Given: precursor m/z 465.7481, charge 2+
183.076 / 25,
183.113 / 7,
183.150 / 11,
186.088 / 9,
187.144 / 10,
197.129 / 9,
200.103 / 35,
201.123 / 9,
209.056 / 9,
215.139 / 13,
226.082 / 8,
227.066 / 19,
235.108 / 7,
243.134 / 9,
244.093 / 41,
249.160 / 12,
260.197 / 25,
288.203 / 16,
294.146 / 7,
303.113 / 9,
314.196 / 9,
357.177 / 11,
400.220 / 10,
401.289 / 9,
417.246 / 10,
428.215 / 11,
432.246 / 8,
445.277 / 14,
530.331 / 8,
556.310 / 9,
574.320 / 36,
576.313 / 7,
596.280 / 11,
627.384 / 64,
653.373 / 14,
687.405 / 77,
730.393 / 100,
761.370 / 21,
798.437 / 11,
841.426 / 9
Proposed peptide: DQLENALK, 99%
Modifications: none
Elemental formula: C39H67N11O15
Calculated mass: 929.4818 Da
Cleavages seen: 4 of 7
Protein: Protein MLP1 (MLP1, Q02455)
Position in protein: 1079-1086
Precursor neutral mass: 929.482 Da
Fragment matches: 226.082 b2-H2O, 227.066 b2-NH3, 244.093 b2, 260.197 y2, 357.177 b3, 428.215 internal LENA, 445.277 y4, 556.310 y5-H2O, 574.320 y5, 687.405 y6, 798.437 y7-NH3

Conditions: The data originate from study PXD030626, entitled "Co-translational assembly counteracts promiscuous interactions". Source organism: Saccharomyces cerevisiae. The proteins underwent trypsin digestion. Mass spectrometer: Orbitrap Fusion Lumos. The peak lists were processed by MaxQuant, which moves fragments of known charge to their 1+ m/z.